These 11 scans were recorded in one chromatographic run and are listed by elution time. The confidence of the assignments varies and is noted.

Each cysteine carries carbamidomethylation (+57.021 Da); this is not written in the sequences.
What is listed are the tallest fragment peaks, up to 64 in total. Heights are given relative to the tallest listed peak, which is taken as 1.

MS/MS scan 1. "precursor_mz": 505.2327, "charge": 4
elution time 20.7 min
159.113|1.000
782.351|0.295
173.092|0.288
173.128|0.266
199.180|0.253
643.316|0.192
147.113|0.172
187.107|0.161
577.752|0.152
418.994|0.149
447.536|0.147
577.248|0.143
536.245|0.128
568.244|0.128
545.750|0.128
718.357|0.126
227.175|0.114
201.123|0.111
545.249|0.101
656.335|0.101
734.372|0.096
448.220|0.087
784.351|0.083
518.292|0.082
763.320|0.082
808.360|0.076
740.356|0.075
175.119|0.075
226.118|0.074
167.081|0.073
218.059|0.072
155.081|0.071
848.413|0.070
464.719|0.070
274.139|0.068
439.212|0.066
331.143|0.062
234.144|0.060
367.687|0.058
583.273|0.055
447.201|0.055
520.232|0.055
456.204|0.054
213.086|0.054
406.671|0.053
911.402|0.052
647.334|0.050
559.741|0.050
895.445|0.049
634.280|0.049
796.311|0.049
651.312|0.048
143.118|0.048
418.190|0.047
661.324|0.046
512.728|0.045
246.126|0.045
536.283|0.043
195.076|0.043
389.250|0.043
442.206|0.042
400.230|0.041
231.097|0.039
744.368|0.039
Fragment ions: 147.113 = y1 +K; 389.250 = y3 +NK; 518.292 = y4 +E; 647.334 = y5 +E; 734.372 = y6 +S; 367.687 = y6^2+; 848.413 = y7 +N; 218.059 = b2 +CG; 331.143 = b3 +L; 406.671 = b7^2+; 911.402 = b8 +V; 456.204 = b8^2+; 520.232 = b9^2+ +Q; 545.249 = y9-18^2+; 545.750 = y9-17^2+; 447.201 = b8-18^2+
Peptide call: CGLTEHNVQMNSEENKK, probability 99%
Monoisotopic mass: 2016.8993 Da

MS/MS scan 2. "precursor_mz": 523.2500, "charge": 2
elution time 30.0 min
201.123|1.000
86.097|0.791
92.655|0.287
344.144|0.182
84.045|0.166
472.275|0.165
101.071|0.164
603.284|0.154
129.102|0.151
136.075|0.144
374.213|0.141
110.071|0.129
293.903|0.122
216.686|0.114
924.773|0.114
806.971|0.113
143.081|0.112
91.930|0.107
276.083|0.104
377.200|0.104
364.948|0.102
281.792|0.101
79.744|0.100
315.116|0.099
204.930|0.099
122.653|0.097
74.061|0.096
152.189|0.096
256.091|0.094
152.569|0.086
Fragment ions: 374.213 = y4; 603.284 = y6 +ND; 344.144 = b3 +DID; 201.123 = a2; 86.097 = Imm-L/I
Peptide call: DIDVNDAGAR, probability 90%
Monoisotopic mass: 1044.4836 Da

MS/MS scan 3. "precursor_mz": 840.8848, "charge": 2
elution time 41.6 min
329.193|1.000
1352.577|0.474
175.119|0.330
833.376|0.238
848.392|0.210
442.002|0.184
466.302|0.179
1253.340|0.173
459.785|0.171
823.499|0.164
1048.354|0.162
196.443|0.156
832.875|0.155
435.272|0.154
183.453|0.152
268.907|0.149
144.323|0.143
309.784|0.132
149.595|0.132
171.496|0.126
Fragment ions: 175.119 = y1 +R; 329.193 = y3 +GP; 848.392 = y8; 833.376 = b7; 1352.577 = b12
Peptide call: IFRDGEDSGPYDGPR, probability 60% / something else, probability 40%

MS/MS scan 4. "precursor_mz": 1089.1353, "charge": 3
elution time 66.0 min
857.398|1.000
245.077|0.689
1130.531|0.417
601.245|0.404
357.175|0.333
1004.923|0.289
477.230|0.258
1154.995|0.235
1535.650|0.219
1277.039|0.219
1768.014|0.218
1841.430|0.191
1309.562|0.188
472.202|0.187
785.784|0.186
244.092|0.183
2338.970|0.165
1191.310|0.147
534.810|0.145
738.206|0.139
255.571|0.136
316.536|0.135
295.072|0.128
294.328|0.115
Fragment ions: 477.230 = y4; 857.398 = y8; 1309.562 = y12; 1535.650 = y14 +PE; 1004.923 = y18^2+; 1154.995 = y21^2+ +SNV; 245.077 = b2 +DE; 472.202 = b4 +LN; 601.245 = b5 +E; 244.092 = internal-NE; 357.175 = internal-ELN
Peptide call: DELNELDQSNVTEENPEGEEHPPADSENK, probability 90%
Monoisotopic mass: 3264.3814 Da

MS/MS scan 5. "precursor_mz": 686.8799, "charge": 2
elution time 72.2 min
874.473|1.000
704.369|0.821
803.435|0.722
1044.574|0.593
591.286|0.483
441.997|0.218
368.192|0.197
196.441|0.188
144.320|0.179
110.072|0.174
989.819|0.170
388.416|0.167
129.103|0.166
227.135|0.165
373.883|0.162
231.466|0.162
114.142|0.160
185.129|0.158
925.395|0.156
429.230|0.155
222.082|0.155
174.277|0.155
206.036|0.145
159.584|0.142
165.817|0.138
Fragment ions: 591.286 = y5; 704.369 = y6 +L; 803.435 = y7 +V; 874.473 = y8 +A; 1044.574 = y10 +GI; 429.230 = y8-17^2+; 368.192 = b5-18; 185.129 = internal-IA
Peptide call: GSIAGIAVLSSNQR, probability 90%
Monoisotopic mass: 1371.7470 Da

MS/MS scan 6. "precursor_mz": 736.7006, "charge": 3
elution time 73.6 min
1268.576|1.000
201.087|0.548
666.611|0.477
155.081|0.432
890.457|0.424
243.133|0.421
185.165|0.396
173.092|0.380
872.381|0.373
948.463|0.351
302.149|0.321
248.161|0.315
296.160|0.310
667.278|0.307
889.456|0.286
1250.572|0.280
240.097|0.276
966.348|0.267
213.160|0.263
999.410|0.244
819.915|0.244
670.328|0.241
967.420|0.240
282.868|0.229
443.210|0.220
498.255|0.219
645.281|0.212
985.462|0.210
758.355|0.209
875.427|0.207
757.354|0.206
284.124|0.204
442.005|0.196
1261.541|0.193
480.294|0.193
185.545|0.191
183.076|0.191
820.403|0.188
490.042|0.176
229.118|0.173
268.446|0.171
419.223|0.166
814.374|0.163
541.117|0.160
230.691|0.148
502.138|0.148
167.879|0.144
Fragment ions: 248.161 = y2 +TK; 498.255 = y4 +SY; 757.354 = y6 +CV; 872.381 = y7 +D; 985.462 = y8 +I; 1268.576 = y11 +PAD; 201.087 = b2 +EA; 443.210 = b4 +LE; 1250.572 = y11-18; 183.076 = b2-18; 296.160 = b3-18; 173.092 = a2; 284.124 = internal-PAD
Peptide call: EALEQAGLKPADIDCVSYTK, probability 90%
Monoisotopic mass: 2207.0780 Da

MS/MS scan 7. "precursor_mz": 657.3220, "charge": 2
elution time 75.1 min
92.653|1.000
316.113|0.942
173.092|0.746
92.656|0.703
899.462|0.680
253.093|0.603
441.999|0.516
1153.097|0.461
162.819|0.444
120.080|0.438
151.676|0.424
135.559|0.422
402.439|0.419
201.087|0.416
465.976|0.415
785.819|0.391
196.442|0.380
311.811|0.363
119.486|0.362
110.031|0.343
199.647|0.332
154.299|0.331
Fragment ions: 899.462 = y7; 201.087 = b2 +AE; 316.113 = b3 +D; 173.092 = a2; 120.080 = Imm-F
Peptide call: AEDVSFLQNYK, probability 90%
Monoisotopic mass: 1312.6299 Da

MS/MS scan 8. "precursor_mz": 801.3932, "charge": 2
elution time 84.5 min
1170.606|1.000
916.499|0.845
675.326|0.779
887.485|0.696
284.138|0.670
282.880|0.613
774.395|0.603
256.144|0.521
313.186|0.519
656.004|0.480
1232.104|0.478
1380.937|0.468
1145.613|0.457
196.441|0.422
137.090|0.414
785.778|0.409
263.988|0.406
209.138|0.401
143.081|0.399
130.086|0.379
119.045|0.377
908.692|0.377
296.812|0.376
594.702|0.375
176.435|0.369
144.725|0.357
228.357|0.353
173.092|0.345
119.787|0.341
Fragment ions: 675.326 = y7; 774.395 = y8 +V; 887.485 = y9 +I; 1170.606 = y11 +PW; 130.086 = y1-17; 173.092 = a2
Peptide call: EASGSPWIVEGDGGLK, probability 90%
Monoisotopic mass: 1600.7733 Da

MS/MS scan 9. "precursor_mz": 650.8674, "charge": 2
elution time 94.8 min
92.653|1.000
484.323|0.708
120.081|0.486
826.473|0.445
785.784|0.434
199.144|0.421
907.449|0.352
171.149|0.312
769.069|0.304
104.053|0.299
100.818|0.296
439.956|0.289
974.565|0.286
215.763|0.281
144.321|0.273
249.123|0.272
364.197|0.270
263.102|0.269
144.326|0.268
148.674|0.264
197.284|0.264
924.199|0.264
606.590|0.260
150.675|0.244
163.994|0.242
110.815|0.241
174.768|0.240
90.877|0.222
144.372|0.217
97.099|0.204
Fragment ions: 484.323 = y4; 826.473 = y8; 199.144 = b2 +VV; 171.149 = a2; 120.081 = Imm-F
Peptide call: VVFEGGLDPIVR, probability 90%
Monoisotopic mass: 1299.7187 Da

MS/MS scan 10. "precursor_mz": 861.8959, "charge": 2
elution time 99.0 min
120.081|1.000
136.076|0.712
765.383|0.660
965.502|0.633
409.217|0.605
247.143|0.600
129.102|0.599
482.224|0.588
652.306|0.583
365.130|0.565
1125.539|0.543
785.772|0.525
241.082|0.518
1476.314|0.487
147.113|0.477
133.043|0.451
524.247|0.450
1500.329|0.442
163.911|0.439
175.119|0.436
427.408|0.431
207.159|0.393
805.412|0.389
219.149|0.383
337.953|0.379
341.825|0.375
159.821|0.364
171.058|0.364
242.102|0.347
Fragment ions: 175.119 = y1 +R; 409.217 = y3 +AY; 524.247 = y4 +D; 652.306 = y5 +Q; 765.383 = y6 +L; 965.502 = y8 +SL; 1125.539 = y9 +C; 133.043 = Imm-C(cam); 136.076 = Imm-Y
Peptide call: (pyro)-QSSAGPSCSLLQDAYR, probability 90%
Monoisotopic mass: 1721.7679 Da

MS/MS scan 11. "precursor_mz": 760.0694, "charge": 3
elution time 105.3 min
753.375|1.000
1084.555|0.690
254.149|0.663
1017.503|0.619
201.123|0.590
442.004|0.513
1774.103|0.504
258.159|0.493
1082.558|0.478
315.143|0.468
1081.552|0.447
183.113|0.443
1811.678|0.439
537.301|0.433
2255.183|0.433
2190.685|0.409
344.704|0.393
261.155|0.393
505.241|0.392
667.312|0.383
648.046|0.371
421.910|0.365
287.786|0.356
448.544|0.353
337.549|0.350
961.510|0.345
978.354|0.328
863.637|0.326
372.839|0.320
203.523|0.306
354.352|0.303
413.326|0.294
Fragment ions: 261.155 = y2 +NK; 537.301 = y4 +LY; 753.375 = y6 +TD; 1081.552 = y9 +NTL; 201.123 = b2 +LS; 1084.555 = b10; 183.113 = b2-18; 254.149 = b3-18; 1082.558 = y9 13C
Peptide call: LSAINNKIDDINTLTDLYNK, probability 90%
Monoisotopic mass: 2277.1852 Da

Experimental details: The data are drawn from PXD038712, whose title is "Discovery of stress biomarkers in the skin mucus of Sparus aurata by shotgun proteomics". Sample organism: Sparus aurata. Conditions of this sample: material: skin mucus; treatment: hypoxia. Enzyme: trypsin. Acquisition instrument: Q Exactive.